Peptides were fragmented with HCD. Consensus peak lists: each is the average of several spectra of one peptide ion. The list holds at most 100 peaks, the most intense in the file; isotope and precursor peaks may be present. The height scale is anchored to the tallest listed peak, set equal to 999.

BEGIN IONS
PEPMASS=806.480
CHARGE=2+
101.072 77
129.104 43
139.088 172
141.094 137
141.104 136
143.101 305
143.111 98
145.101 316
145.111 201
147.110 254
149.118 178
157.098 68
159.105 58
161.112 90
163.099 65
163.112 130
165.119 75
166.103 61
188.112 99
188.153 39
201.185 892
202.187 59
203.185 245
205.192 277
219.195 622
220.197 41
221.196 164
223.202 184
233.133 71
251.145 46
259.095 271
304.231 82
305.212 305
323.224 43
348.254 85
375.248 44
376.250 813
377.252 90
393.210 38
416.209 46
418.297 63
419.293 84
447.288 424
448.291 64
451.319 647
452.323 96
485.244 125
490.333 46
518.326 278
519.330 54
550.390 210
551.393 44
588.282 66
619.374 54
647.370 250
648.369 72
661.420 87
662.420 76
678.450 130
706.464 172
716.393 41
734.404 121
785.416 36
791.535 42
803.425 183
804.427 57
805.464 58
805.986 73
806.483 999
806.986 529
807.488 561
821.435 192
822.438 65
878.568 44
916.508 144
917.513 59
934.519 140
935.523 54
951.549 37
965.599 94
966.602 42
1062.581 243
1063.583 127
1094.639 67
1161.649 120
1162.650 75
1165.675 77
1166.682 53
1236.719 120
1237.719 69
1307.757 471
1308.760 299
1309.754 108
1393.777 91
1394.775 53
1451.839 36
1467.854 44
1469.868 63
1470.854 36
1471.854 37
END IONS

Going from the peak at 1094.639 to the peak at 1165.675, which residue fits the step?
The match is alanine (A): gap 71.036, residue mass 71.037.

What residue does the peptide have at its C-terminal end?
Lysine, i.e. K.

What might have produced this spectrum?
[iTRAQ8plex]-AAAESSIQVK[iTRAQ8plex]
How sure: confident, 99%

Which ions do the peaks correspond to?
{"101.072": "Imm-Q", "305.212": "whole tag", "348.254": "a1", "376.250": "b1", "377.252": "b1 iso1", "419.293": "a2", "447.288": "b2", "448.291": "b2 iso1", "451.319": "y1", "452.323": "y1 iso1", "490.333": "a3", "518.326": "b3", "519.330": "b3 iso1", "550.390": "y2", "551.393": "y2 iso1", "619.374": "a4", "647.370": "b4", "648.369": "b4 iso1", "661.420": "y3-NH3", "662.420": "y3-NH3 iso1", "678.450": "y3", "716.393": "b5-H2O", "734.404": "b5", "791.535": "y4", "803.425": "b6-H2O", "804.427": "b6-H2O iso1", "806.483": "prec++", "806.986": "prec++ iso1", "807.488": "prec++ iso2", "821.435": "b6", "822.438": "b6 iso1", "878.568": "y5", "916.508": "b7-H2O", "917.513": "b7-H2O iso1", "934.519": "b7", "935.523": "b7 iso1", "965.599": "y6", "966.602": "y6 iso1", "1062.581": "b8", "1063.583": "b8 iso1", "1094.639": "y7", "1161.649": "b9", "1162.650": "b9 iso1", "1165.675": "y8", "1166.682": "y8 iso1", "1236.719": "y9", "1237.719": "y9 iso1"}

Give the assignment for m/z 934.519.
The ion b7 gives the peak at m/z 934.519; it corresponds to the first 7 residues (AAAESSI), charge 1+.